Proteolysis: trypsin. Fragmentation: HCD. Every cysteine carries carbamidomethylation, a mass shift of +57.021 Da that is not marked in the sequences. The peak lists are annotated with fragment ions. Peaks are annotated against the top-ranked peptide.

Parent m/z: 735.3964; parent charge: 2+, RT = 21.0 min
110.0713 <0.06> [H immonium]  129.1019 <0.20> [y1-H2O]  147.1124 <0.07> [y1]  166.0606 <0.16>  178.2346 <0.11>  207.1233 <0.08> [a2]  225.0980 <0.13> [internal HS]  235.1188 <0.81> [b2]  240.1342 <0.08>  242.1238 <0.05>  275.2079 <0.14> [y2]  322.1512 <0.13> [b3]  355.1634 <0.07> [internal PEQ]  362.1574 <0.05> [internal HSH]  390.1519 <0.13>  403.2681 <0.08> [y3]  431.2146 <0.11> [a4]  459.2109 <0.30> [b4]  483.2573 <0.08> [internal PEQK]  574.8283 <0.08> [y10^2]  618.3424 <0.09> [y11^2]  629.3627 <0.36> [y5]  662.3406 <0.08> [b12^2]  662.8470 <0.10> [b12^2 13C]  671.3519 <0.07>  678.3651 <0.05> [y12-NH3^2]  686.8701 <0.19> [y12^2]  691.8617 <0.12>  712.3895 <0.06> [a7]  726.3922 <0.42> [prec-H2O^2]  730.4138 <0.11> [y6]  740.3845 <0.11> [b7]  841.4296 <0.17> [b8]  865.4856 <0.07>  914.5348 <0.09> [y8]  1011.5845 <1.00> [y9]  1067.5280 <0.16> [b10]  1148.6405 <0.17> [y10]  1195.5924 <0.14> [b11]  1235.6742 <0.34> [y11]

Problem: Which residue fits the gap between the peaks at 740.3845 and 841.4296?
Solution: gap=101.0451; residue=threonine (T); residue mass=101.0477

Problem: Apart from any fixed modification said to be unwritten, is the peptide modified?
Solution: No, none.

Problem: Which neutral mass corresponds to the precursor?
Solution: Applying (m/z − 1.00728) × 2 yields 1468.778 Da.

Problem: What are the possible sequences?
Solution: PHSHPALTPEQKK
Estimated confidence: confident

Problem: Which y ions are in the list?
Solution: y1, y2, y3, y5, y6, y8, y9, y10, y11 and y12.

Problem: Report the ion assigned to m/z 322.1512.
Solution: It is b3 at m/z 322.1512: the first 3 residues (PHS), charge 1+.

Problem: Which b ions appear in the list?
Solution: b2, b3, b4, b7, b8, b10, b11 and b12.